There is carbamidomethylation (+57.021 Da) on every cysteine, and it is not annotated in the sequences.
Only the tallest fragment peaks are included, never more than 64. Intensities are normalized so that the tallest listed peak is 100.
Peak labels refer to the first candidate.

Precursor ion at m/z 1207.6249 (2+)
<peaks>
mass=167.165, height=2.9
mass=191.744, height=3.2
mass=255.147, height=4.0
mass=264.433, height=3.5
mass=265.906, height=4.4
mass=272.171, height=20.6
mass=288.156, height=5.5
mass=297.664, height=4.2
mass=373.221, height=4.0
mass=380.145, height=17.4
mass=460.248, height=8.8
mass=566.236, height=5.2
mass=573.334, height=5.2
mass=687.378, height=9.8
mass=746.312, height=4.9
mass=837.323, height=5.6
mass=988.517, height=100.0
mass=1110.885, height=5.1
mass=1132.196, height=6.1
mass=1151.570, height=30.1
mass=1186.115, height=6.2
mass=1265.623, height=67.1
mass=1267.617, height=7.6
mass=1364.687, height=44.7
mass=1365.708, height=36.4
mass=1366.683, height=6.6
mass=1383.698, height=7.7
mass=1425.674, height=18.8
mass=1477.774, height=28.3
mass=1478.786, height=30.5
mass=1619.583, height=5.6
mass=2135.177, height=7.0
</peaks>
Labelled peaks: y2-NH3 at 255.147 | y2 at 272.171 | y3 at 373.221 | internal TYD at 380.145 | y4 at 460.248 | y5 at 573.334 | y6 at 687.378 | y9 at 988.517 | y10 at 1151.570 | y11 at 1265.623 | y12 at 1364.687 | y13 at 1477.774 | y13 M+1 at 1478.786
Matches:
1) (carb)-SVTYDLSKLVNYPGFNISTPR [medium]
2) SVTYDLSK(carb)LVNYPGFNISTPR [very low]
Protein: Zinc finger CCHC domain-containing protein 8 (ZCCHC8, Q6NZY4); Protein's organism: Homo sapiens

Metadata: Sample origin: Homo sapiens. The sample: strain: LoVo. Digest: trypsin. Note that fragmentation was by HCD.